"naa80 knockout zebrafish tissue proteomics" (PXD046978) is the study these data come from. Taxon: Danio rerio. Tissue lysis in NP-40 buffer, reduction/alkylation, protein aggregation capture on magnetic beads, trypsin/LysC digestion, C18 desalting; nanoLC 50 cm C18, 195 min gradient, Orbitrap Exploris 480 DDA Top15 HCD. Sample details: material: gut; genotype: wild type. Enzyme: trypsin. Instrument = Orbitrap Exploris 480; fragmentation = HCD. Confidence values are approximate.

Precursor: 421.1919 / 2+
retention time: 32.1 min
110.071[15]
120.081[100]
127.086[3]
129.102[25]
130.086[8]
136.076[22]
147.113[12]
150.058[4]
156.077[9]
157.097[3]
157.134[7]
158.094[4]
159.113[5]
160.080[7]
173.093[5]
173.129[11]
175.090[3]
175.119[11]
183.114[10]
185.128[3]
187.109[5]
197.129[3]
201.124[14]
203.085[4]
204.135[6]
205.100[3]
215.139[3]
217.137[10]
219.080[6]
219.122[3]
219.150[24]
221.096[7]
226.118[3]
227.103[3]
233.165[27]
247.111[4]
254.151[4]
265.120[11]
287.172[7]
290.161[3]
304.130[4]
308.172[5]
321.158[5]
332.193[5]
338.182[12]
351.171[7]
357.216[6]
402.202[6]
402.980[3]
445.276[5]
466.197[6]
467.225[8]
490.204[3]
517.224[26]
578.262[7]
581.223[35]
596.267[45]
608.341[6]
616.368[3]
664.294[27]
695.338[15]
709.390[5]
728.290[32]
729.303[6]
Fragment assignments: 147.113 -> y1 +K, 204.135 -> y2 +G, 351.171 -> y3 +M[Oxidation], 466.197 -> y4 +D, 581.223 -> y5 +D, 728.290 -> y6 +F, 129.102 -> y1-H2O, 130.086 -> y1-NH3, 187.109 -> y2-NH3, 287.172 -> y3-CH4SO, 402.202 -> y4-CH4SO, 517.224 -> y5-CH4SO, 664.294 -> y6-CH4SO, 233.165 -> a2, 120.081 -> immonium F
Interpretation: LFDDM[Oxidation]GK
Match confidence: firm
Other contenders: none
Backbone bonds with an ion: 6 of 6; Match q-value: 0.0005; Protein match: Bifunctional epoxide hydrolase 2 (ephx2, Q5PRC6); Protein positions: 90-96; Observed mass: 840.369 Da; Stretches of unproven order: none